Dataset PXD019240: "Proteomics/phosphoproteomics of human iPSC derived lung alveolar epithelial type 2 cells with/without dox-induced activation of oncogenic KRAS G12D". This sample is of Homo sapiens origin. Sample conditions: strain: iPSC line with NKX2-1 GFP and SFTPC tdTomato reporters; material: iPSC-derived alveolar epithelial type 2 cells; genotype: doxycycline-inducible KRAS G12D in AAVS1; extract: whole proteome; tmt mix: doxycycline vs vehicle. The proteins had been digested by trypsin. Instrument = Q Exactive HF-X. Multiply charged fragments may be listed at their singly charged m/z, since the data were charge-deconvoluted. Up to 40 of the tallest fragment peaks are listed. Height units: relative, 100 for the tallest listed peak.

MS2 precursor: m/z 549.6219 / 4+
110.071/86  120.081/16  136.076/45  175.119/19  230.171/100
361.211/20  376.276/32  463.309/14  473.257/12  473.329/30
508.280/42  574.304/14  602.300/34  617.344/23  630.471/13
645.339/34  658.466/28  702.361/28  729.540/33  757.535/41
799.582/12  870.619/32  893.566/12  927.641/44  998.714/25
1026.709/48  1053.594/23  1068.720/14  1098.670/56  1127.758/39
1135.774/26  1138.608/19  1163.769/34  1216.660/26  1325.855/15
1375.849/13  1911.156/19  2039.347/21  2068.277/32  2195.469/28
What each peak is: [(376.28, "y1 +K[TMT6plex]"), (473.33, "y2 +P"), (1127.76, "y6"), (1325.86, "y8 +PT"), (658.47, "b2 +[TMT6plex]-K[TMT6plex]A"), (757.54, "b3 +V"), (870.62, "b4 +L"), (1068.72, "b6 +PT"), (630.47, "a2"), (729.54, "a3"), (2195.47, "parent"), (230.17, "tag ion")]
Best hit: [TMT6plex]-K[TMT6plex]AVLPTPVTK[TMT6plex]PK[TMT6plex] [99%]
Theoretical neutral mass: 2194.4588 Da; Error: -0.2 ppm; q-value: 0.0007; Source protein: Lysine-specific demethylase PHF2 (PHF2, O75151); Precursor neutral mass: 2194.458 Da